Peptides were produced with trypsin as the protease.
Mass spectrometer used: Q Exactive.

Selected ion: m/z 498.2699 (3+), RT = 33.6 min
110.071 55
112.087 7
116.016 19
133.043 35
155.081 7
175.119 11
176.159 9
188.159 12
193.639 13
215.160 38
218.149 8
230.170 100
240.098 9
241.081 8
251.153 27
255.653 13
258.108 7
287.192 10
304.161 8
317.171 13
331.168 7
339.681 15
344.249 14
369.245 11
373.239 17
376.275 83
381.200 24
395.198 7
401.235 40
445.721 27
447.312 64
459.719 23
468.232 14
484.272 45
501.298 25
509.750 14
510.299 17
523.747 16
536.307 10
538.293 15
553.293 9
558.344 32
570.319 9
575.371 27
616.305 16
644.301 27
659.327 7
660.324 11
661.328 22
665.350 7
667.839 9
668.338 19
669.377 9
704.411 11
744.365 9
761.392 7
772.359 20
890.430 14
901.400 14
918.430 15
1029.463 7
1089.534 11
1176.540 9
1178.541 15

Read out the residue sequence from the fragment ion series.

The precursor at m/z 498.2699, charge 3+, has a neutral mass of 1491.788 Da.

y ladder as read from the C-terminus, with water plus a proton (19.018) as the base:
y1 376.275: +357.257 = K(+229.16)
y2 447.312: +71.037 = A
y3 575.371: +128.059 = Q
y4 704.411: +129.040 = E
Step from the last y ion to MH+: 788.38 = a gap (residues unknown)

b ions, from the N-terminus, starting at a proton (1.007):
b2 501.298: +500.291 = a gap that could be D + R, after taking off the terminal +229.16
b3 661.328: +160.030 = C(+57.02)
b5 918.430: +257.102 = a gap that could be A + W, or C(+57.02) + P, or E + Q
(MH+ - H2O) less the final b ion: 556.35 = a gap (residues unknown)

From b 661.328, y 704.411 and the neutral mass: 128.06 = Q

Result: <gap 500.291>C[+57.0215]QEQAK[+229.1629], incomplete where a mass is shown.

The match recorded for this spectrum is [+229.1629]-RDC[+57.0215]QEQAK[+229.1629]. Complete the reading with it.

[+229.1629]-RD weighs 500.291, for the gap of 500.291.
The peptide's calculated mass is 1491.787 Da.

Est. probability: 99%
Peak identities: immonium R-NH3 = 112.087 | immonium C(cam) = 133.043 | b1 2+ = 193.639 | whole tag = 230.170 | internal-QE-H2O = 240.098 | b2 2+ = 251.153 | internal-QE = 258.108 | b3 2+ = 331.168 | y1 = 376.275 | b4 2+ = 395.198 | y2 = 447.312 | b5 2+ = 459.719 | b2-NH3 = 484.272 | b2 = 501.298 | b6 2+ = 523.747 | y3-NH3 = 558.344 | y3 = 575.371 | b3-NH3 = 644.301 | b3 = 661.328 | y4 = 704.411 | b4-NH3 = 772.359 | a5 = 890.430 | b5-NH3 = 901.400 | b5 = 918.430 | b6-NH3 = 1029.463